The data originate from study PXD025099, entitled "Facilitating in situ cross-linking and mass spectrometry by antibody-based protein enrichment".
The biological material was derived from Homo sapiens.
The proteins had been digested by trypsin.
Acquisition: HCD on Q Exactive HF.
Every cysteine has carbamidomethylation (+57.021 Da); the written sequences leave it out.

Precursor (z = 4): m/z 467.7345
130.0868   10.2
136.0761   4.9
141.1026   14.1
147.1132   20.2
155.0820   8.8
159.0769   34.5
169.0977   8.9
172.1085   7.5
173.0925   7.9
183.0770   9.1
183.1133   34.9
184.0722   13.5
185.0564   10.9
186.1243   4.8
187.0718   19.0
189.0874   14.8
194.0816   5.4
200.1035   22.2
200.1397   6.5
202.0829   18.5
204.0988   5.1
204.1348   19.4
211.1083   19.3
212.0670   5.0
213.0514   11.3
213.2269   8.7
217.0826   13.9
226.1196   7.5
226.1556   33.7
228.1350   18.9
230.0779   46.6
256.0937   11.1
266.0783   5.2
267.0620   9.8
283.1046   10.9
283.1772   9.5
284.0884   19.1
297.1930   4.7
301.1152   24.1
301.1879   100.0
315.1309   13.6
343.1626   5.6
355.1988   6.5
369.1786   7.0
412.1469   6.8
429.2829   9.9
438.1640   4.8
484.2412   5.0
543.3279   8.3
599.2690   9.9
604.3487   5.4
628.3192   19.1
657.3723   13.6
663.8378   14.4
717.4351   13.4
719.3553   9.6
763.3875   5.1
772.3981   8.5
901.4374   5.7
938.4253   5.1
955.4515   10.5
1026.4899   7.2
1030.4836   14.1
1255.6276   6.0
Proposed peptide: LNDAQAPKEEDNNKPGK (0.99)
Error: +0.9 ppm | Share of listed intensity explained: 45% | Bonds covered: 13 of 16 | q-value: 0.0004 | Measured neutral mass: 1866.909 Da
Peak identities:
130.0868,y1-NH3
147.1132,y1
186.1243,y2-H2O
200.1397,a2
204.1348,y2
211.1083,b2-NH3
228.1350,b2
283.1772,y3-H2O
297.1930,internal-APK
301.1152,internal-NDA
301.1879,y3
315.1309,internal-DAQ
343.1626,b3
355.1988,internal-PKE
429.2829,y4
484.2412,internal-PKEE
543.3279,y5
599.2690,internal-PKEED
628.3192,y11++
657.3723,y6
663.8378,y12++
719.3553,y13-NH3++
763.3875,y14++
772.3981,y7
901.4374,y8
1030.4836,y9
1255.6276,y11